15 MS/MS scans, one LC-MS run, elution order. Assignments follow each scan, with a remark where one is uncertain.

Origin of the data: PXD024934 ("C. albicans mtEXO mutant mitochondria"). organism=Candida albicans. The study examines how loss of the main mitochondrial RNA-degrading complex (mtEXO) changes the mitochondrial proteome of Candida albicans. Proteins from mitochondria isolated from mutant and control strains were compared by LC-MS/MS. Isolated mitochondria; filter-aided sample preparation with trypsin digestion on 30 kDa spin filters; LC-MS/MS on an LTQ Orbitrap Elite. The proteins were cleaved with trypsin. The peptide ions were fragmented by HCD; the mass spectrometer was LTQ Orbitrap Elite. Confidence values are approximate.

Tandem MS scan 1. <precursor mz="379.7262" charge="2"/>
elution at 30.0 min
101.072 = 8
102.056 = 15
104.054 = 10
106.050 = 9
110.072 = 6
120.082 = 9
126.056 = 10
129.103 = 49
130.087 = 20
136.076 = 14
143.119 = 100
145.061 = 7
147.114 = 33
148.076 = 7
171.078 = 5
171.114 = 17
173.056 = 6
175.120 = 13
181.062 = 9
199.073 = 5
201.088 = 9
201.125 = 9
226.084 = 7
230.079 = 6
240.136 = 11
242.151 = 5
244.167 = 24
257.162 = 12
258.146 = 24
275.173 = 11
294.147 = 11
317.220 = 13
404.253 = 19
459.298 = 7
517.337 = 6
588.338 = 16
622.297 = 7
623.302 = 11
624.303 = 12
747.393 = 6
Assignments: 101.072 is Q immonium | 102.056 is E immonium | 129.103 is y1-H2O | 130.087 is y1-NH3 | 143.119 is a2 | 147.114 is y1 | 171.114 is b2 | 257.162 is y2-H2O | 258.146 is y2-NH3 | 275.173 is y2 | 459.298 is y4 | 588.338 is y5
Assignment: GLEAIQK
Confidence: 0.70
Also possible: none found

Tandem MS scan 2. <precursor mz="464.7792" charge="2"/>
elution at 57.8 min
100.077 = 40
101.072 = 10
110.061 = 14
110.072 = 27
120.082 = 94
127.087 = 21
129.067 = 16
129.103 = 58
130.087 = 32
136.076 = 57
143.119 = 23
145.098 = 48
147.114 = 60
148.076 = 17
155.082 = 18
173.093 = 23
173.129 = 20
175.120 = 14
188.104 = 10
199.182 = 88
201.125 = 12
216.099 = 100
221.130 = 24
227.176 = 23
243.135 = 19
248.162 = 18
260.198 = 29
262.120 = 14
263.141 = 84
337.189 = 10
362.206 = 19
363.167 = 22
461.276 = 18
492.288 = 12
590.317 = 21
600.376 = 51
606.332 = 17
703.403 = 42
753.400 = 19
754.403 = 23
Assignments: 129.103 is y1-H2O | 130.087 is y1-NH3 | 147.114 is y1 | 188.104 is a2 | 216.099 is b2 | 600.376 is y6
Assignment: TNIPGISVK
Confidence: 0.60
Also possible: KPDLQSIK (prob. 0.05)

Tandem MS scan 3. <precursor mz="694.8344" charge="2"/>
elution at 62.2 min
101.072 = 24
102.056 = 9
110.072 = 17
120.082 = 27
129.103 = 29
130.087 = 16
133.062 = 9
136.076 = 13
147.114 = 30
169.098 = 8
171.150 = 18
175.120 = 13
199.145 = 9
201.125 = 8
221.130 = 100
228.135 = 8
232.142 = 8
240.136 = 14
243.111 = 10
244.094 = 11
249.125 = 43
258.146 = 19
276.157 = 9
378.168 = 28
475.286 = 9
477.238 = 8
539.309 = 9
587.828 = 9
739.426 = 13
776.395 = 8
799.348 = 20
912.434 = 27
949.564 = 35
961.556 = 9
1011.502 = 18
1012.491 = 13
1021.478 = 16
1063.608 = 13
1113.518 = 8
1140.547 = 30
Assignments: -
Assignment: unidentified

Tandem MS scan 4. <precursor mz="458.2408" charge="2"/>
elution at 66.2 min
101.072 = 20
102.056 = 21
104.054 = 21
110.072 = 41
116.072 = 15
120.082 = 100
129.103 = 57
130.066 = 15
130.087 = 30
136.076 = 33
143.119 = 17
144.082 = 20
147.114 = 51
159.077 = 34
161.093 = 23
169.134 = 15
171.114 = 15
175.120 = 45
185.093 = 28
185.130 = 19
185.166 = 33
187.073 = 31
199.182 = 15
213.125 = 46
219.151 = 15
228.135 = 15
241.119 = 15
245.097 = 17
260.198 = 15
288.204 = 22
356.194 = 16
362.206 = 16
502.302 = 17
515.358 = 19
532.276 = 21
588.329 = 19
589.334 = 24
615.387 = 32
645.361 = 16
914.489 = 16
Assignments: -
Assignment: no confident match

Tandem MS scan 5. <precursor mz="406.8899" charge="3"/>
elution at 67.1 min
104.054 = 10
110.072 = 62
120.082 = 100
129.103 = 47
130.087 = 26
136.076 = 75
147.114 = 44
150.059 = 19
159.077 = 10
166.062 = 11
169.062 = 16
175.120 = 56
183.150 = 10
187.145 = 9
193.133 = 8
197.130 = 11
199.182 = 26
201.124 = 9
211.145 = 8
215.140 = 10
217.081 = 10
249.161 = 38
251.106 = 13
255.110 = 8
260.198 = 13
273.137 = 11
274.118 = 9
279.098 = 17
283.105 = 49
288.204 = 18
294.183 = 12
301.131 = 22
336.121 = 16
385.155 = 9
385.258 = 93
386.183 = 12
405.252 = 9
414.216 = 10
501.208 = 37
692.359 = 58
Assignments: -
Assignment: none found

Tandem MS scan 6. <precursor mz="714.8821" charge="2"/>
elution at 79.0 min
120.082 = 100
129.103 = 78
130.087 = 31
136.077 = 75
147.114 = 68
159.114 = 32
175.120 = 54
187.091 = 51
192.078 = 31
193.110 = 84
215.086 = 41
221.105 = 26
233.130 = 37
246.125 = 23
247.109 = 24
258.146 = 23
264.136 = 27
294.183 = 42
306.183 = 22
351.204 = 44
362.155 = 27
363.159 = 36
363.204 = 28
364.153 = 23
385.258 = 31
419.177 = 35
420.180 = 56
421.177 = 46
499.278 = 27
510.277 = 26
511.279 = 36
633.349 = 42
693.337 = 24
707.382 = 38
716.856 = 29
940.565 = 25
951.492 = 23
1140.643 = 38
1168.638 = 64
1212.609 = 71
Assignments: 136.077 is Y immonium | 175.120 is y1 | 233.130 is a2 | 633.349 is y11 2+ | 1168.638 is y10
Assignment: YPPVEIQAQLDR
Confidence: 0.65
Also possible: none found

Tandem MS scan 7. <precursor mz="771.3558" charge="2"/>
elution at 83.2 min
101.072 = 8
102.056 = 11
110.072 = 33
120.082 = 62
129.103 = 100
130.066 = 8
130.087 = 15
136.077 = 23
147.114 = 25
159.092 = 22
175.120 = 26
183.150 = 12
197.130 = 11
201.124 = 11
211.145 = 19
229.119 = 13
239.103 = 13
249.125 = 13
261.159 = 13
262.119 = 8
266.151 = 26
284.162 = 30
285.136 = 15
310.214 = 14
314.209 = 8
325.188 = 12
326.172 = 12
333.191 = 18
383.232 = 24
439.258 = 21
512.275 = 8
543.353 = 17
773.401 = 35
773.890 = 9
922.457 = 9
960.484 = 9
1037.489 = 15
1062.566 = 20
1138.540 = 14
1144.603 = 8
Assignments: -
Assignment: unknown

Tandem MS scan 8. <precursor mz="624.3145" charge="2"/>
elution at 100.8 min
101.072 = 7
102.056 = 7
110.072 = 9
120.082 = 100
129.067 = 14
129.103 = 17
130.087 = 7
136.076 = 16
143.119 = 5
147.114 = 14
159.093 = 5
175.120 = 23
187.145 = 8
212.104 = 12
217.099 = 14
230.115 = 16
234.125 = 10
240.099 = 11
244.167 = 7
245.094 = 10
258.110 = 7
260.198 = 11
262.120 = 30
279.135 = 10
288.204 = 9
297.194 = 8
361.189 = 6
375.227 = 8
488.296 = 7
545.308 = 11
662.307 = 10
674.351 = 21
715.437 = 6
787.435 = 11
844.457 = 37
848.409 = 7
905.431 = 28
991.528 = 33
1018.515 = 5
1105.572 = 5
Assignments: -
Assignment: no peptide assigned

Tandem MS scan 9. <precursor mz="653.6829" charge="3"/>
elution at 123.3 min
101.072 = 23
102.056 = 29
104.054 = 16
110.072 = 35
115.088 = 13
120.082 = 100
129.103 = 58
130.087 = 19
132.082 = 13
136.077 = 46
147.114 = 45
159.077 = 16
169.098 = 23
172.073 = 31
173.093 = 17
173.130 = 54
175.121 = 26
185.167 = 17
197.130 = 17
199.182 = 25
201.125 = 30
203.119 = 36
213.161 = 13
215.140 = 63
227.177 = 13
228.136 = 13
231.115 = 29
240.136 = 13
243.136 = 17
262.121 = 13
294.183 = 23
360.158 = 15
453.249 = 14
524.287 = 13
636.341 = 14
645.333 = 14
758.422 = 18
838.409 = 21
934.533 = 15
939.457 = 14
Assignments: -
Assignment: not identified

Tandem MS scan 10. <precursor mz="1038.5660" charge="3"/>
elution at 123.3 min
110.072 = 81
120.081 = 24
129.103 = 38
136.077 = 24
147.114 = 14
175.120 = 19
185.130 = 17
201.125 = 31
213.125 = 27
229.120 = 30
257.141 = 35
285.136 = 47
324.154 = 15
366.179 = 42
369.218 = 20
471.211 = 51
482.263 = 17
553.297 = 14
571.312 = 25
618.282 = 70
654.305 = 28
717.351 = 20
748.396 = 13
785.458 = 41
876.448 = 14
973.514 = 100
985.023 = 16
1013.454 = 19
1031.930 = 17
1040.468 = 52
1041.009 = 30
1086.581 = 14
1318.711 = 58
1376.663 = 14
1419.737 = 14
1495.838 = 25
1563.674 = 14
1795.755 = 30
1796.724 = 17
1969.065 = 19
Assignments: -
Assignment: none found

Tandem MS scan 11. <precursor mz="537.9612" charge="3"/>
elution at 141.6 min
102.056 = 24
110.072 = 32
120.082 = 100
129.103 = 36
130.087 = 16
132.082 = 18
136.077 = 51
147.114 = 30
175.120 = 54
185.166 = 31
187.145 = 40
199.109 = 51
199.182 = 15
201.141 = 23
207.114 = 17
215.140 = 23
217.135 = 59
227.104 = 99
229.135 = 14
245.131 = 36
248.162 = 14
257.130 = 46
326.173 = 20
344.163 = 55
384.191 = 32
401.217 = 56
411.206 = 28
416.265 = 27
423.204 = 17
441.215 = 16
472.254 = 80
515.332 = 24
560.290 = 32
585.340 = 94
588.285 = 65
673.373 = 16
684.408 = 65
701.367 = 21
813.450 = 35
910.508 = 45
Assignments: -
Assignment: unknown

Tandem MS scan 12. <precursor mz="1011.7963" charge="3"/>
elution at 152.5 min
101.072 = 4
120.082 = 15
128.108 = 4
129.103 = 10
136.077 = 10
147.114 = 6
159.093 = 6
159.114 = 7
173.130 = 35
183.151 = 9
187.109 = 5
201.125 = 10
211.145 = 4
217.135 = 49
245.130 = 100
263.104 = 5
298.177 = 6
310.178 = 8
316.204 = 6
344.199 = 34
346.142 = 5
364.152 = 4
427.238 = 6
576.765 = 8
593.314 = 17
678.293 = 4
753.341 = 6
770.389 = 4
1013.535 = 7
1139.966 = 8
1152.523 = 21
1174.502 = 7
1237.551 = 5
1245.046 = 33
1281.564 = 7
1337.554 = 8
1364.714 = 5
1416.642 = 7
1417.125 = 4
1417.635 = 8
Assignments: -
Assignment: none found

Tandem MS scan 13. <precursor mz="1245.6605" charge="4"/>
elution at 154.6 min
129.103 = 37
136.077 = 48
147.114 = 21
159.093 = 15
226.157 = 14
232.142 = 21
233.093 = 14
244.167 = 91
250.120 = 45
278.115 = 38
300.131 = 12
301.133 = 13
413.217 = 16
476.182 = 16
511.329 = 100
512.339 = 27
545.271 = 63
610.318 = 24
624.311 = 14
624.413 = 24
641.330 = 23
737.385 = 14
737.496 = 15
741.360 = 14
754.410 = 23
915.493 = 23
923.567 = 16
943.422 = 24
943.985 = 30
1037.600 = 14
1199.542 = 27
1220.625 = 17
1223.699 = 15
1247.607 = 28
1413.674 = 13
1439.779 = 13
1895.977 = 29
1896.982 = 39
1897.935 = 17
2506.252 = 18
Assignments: -
Assignment: no confident match

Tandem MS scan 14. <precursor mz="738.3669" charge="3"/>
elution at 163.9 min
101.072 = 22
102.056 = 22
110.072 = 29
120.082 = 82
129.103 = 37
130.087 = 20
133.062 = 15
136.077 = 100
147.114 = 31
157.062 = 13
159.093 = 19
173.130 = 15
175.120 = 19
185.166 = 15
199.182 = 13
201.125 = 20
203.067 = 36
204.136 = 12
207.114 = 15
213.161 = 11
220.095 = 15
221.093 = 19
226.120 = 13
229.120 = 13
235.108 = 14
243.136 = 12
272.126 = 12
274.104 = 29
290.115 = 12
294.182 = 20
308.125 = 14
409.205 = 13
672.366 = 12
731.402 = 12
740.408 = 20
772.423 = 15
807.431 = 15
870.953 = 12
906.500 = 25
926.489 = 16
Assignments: -
Assignment: no peptide assigned

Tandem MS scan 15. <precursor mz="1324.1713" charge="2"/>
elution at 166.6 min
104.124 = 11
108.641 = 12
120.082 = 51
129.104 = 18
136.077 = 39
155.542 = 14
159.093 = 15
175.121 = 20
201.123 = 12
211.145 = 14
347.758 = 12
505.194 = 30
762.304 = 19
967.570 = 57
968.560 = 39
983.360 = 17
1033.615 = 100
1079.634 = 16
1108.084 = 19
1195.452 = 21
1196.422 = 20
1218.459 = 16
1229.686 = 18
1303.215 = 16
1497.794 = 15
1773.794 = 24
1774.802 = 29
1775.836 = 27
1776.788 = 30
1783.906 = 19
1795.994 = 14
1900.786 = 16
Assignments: -
Assignment: unassigned